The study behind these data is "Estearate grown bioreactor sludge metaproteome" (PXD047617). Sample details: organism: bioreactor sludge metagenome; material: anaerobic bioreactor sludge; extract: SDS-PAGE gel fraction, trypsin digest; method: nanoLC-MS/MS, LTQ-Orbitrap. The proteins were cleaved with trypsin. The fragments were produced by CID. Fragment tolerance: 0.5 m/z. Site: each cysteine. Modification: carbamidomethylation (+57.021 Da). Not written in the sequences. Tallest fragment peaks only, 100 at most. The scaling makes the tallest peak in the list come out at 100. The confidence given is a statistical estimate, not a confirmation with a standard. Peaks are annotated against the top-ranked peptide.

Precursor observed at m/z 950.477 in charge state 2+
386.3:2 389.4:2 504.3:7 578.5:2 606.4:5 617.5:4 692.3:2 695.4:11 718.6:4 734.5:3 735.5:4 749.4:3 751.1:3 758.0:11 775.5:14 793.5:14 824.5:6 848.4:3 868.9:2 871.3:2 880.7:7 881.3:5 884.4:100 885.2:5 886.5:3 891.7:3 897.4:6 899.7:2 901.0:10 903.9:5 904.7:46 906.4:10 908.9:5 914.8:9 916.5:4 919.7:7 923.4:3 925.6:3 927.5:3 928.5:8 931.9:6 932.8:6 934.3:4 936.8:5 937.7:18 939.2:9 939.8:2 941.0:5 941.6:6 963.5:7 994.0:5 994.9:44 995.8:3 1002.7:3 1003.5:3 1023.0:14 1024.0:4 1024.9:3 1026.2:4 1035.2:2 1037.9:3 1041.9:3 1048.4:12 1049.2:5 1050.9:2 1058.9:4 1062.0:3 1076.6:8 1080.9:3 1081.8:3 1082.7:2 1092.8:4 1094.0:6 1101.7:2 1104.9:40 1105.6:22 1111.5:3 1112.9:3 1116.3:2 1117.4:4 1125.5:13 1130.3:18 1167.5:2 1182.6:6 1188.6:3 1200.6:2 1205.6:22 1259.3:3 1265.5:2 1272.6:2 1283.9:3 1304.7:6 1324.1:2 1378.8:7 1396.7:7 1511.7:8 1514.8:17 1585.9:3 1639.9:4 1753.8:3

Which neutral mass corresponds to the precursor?
1898.939 Da, i.e. (m/z − 1.00728) × 2.

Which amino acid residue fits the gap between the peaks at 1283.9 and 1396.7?
A gap of 112.8 fits leucine or isoleucine (L/I), residue mass 113.1.

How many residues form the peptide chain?
19 amino acid residues.

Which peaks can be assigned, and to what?
386.3 (b5) | 389.4 (y3) | 504.3 (y4) | 617.5 (y5) | 695.4 (b8) | 718.6 (y6) | 758.0 (y14²⁺) | 775.5 (y7) | 793.5 (y15²⁺) | 824.5 (b9) | 906.4 (y8) | 937.7 (b10) | 963.5 (y9) | 994.9 (b11) | 995.8 (b11+i) | 1076.6 (y10) | 1125.5 (b12) | 1182.6 (b13) | 1188.6 (y11-NH3) | 1205.6 (y11) | 1283.9 (b14) | 1304.7 (y12) | 1378.8 (b15-H2O) | 1396.7 (b15) | 1511.7 (b16) | 1514.8 (y14) | 1585.9 (y15) | 1639.9 (b17)

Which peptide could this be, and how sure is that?
GAADAPLVEIGMGTLDQNK
Match confidence: 99%

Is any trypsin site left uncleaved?
No site was missed.

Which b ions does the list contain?
b5, b8, b9, b10, b11, b12, b13, b14, b15, b16 and b17.

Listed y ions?
y3, y4, y5, y6, y7, y8, y9, y10, y11, y12, y14 and y15.

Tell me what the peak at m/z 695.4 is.
The ion at m/z 695.4 is b8, corresponding to the first 8 residues (GAADAPLV), charge 1+.